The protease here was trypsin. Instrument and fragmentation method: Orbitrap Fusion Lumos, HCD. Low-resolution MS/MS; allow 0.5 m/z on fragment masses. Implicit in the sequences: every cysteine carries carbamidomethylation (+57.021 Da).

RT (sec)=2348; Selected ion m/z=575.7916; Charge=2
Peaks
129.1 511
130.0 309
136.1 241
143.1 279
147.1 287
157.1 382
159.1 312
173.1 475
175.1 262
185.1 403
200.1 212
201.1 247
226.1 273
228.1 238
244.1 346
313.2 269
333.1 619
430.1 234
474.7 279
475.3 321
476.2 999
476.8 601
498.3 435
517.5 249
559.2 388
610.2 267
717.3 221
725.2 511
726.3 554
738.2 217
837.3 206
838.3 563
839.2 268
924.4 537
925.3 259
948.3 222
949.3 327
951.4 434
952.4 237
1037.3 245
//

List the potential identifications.
LAQLDADNYK (prob. 99%)

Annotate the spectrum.
129.1 y1-H2O | 136.1 imm Y | 147.1 y1 | 157.1 a2 | 185.1 b2 | 313.2 b3 | 474.7 y8-H2O²⁺ | 610.2 y5 | 725.2 y6 | 838.3 y7 | 839.2 y7 13C | 948.3 y8-H2O | 1037.3 y9

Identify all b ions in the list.
b2 and b3.

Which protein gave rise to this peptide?
Succinate dehydrogenase [ubiquinone] iron-sulfur subunit, mitochondrial (A0A913X3L5), residues 231 to 240 (shared; other genes: 1).

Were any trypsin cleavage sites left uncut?
No missed sites.